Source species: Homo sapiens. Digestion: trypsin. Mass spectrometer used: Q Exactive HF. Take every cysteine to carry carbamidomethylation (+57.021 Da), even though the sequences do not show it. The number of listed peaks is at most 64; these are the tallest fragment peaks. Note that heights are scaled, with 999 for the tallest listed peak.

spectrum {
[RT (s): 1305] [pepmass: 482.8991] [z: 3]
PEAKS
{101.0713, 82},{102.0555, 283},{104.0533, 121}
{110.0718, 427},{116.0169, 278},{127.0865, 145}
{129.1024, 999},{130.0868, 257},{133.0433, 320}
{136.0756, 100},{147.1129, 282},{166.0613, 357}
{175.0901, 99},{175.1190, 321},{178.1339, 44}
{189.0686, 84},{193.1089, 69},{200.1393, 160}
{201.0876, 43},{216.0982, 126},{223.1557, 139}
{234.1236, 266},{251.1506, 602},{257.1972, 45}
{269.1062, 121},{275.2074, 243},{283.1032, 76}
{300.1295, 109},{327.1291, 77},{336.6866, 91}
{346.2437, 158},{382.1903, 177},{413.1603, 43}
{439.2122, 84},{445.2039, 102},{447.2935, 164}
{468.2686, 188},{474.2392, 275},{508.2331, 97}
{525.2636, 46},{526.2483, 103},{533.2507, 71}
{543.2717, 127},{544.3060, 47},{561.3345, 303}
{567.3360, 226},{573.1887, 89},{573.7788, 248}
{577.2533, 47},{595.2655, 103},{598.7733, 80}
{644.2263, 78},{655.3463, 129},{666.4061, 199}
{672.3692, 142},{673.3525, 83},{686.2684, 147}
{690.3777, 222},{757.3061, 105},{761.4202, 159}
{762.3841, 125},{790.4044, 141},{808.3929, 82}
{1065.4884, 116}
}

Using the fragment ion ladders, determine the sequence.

Precursor m/z 482.8991, charge 3+, neutral mass 1445.675 Da.

y ladder (C-terminus first), start = water + proton (19.018):
y1 147.1129: +128.0951 = K
y2 275.2074: +128.0945 = K
y3 346.2437: +71.0363 = A
y4 447.2935: +101.0498 = T
y5 561.3345: +114.0410 = N
y6 690.3777: +129.0432 = E
y7 761.4202: +71.0425 = A
y ion 1065.4884: +304.0682 = a gap, left open
Step from the final y ion to the whole peptide (MH+): 381.19 = a gap, left open

b series from the N-terminal end, starting value H+ (1.007):
b2 251.1506: +250.1433 = a gap that may be H + L/I (this step gives no order)
b3 382.1903: +131.0397 = M
b4 439.2122: +57.0219 = G
b5 526.2483: +87.0361 = S
b6 686.2684: +160.0201 = C(+57.02)
b7 757.3061: +71.0377 = A

These steps get as far as (250.1433 Da)MGSCAENTAKK, leaving the gaps open.

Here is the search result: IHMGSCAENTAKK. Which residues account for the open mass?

250.1433 = IH (calculated 250.143)
The whole peptide comes to 1445.676 Da, against 1445.675 measured.

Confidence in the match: firm
Identified fragments:
y1-H2O	129.1024
b2	251.1506
imm. H	110.0718
imm. C(cam)	133.0433
y5	561.3345
imm. E	102.0555
y1	147.1129
y1-NH3	130.0868
y2	275.2074
y6	690.3777
b3	382.1903
y4	447.2935
int AK	200.1393
y7	761.4202
y3	346.2437
b6	686.2684
y6-H2O	672.3692
a2	223.1557
int NT	216.0982
int HM	269.1062
imm. M	104.0533
y10	1065.4884
b7	757.3061
b5	526.2483
y12^3	445.2039
b5-H2O	508.2331
y6-H2O^2	336.6866
b4	439.2122
int MG	189.0686
y6-NH3	673.3525
y11^2	598.7733
y10^2	533.2507
y5-NH3	544.3060
y2-H2O	257.1972
int HMGS	413.1603
int AE	201.0876